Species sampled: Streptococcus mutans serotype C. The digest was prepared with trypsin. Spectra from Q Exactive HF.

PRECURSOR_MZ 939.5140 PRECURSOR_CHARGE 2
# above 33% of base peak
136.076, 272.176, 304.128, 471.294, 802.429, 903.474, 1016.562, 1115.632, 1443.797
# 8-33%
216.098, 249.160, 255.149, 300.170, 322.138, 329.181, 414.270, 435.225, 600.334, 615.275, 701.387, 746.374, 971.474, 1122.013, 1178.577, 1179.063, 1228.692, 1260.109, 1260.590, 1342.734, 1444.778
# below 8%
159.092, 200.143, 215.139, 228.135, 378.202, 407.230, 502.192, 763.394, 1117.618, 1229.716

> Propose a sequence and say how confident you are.
GTYITNLVLTTTQ(deam)GPGIK, probability 0.99

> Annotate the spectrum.
mz,ion
136.076,immonium Y
215.139,int(IT)
216.098,int(TN)
228.135,int(NL)
304.128,b(3)-H2O
322.138,b(3)
329.181,int(ITN)
378.202,int(TYI)
407.230,a(4)
414.270,y(4)
435.225,b(4)
471.294,y(5)
600.334,y(6)
701.387,y(7)
746.374,b(7)-NH3
763.394,b(7)
802.429,y(8)
903.474,y(9)
1016.562,y(10)
1115.632,y(11)
1228.692,y(12)
1342.734,y(13)
1443.797,y(14)

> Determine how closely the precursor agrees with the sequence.
By calculation the m/z is 939.5146, which means an error of -0.6 ppm.

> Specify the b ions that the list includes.
b3, b4 and b7.

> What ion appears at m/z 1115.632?
m/z 1115.632 corresponds to y(11), i.e. the last 11 residues (VLTTTQGPGIK), charge 1+.

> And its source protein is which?
Large ribosomal subunit protein uL1 (rplA, Q8DSY0), residues 206 to 223.